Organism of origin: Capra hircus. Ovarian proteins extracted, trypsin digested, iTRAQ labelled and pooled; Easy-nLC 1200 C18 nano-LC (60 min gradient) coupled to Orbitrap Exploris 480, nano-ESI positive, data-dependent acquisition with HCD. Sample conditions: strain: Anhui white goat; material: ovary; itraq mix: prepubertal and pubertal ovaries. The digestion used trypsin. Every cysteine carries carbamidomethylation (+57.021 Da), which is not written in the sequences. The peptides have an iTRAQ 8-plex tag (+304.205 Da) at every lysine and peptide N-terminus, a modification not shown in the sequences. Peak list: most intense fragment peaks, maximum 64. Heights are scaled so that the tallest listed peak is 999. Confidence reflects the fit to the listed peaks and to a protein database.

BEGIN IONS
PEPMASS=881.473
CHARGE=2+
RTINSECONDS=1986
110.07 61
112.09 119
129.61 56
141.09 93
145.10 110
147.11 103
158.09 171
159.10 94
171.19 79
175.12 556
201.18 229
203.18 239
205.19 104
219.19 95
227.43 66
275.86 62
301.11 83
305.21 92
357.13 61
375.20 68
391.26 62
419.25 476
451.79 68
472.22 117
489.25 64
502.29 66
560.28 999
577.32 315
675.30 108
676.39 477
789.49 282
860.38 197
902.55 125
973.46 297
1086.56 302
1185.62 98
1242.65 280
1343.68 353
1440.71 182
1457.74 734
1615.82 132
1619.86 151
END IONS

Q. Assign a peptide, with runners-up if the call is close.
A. NTGVILANDANAER
Chance of being right: 99%
Not ruled out: none in contention

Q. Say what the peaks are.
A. 175.12 -> y1, 375.20 -> y3, 489.25 -> y4, 560.28 -> y5, 675.30 -> y6, 860.38 -> y8, 973.46 -> y9, 1086.56 -> y10, 1185.62 -> y11, 1242.65 -> y12, 1343.68 -> y13, 419.25 -> b1, 577.32 -> b3, 676.39 -> b4, 789.49 -> b5, 902.55 -> b6, 158.09 -> y1-NH3, 472.22 -> y4-NH3, 502.29 -> b2-H2O, 391.26 -> a1, 301.11 -> AND internal, 112.09 -> R-NH3 immonium

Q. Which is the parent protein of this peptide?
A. SAM-dependent MTase RsmB/NOP-type domain-containing protein (A0A8C2ND94), residues 612 to 625 (other genes whose proteins hold it: 2).

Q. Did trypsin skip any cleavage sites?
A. Missed cleavages: none.